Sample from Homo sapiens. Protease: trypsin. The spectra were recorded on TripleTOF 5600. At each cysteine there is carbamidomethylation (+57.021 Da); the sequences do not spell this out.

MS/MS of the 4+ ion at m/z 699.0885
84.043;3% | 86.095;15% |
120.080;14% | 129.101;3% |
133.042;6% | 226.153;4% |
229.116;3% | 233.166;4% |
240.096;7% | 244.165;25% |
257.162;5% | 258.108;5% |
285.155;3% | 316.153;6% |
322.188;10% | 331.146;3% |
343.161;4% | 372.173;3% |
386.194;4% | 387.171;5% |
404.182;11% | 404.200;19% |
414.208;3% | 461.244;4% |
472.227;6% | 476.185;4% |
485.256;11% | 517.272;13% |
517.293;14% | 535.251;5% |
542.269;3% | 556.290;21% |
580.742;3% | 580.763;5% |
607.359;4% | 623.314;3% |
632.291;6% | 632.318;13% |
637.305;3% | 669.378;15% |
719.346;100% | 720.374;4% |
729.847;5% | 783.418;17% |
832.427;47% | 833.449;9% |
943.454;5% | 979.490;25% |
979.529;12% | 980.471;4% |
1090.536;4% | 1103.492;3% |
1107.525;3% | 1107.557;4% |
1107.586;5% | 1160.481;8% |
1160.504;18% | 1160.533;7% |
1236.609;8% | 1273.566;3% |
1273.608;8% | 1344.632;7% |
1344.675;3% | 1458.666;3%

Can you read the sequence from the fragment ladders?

Neutral precursor mass: 2792.325 Da, from m/z 699.0885 at charge 4+.

For the y series, read from the C-terminus and start from water plus a proton (19.018):
y2 244.165: +225.147 = possibly K + P (order not shown)
y3 404.200: +160.035 = C(+57.02)
y4 517.272: +113.072 = L/I
y5 632.318: +115.046 = D
y6 719.346: +87.028 = S
y7 832.427: +113.081 = L/I
y8 979.490: +147.063 = F
y9 1107.557: +128.067 = Q
y10 1236.609: +129.052 = E
Whole peptide (MH+) minus the last y ion: 1556.72 = a gap, not read here

For the b series, read from the N-terminus and start from a proton (1.007):
b 322.188: +321.181 = a gap, not read here
b 485.256: +163.068 = Y
b 556.290: +71.034 = A
b 669.378: +113.088 = L/I
b 783.418: +114.040 = N
b 943.454: +160.036 = C(+57.02)
b 1103.492: +160.038 = C(+57.02)
b 1160.504: +57.012 = G
b 1344.632: +184.128 = possibly A + L/I (order not shown)
b 1458.666: +114.034 = tentatively N, or G + G

The complement of y 1236.609 lies 99.06 from b 1458.666: V

So far the sequence reads <321.181>YALNCCG<184.128><114.034>VEQFLSDLC<225.147>, with masses in place of the unread parts. L = Leu or Ile.

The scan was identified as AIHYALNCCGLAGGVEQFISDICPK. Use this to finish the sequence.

Gap 321.181 -> AIH (321.180)
Gap 184.128 -> LA (184.121)
Gap 114.034 -> GG (114.043)
Gap 225.147 -> PK (225.148)
Calculated mass 2792.308 Da; observed 2792.325 Da.

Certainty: 99%
Interpreted peaks: 244.165 [y2], 404.200 [y3], 517.272 [y4], 632.318 [y5], 719.346 [y6], 832.427 [y7], 979.490 [y8], 1107.557 [y9], 1236.609 [y10], 322.188 [b3], 485.256 [b4], 556.290 [b5], 669.378 [b6], 783.418 [b7], 943.454 [b8], 472.227 [b8++], 1103.492 [b9], 1160.504 [b10], 580.742 [b10++], 1273.566 [b11], 637.305 [b11++], 1344.632 [b12], 1458.666 [b14], 729.847 [b14++], 387.171 [y3-NH3], 1090.536 [y9-NH3], 258.108 [internal-EQ], 285.155 [internal-AGGV], 316.153 [internal-ISD], 331.146 [internal-CGL], 343.161 [internal-GGVE], 476.185 [internal-SDIC], 86.095 [L/I immonium], 120.080 [F immonium], 133.042 [C(cam) immonium]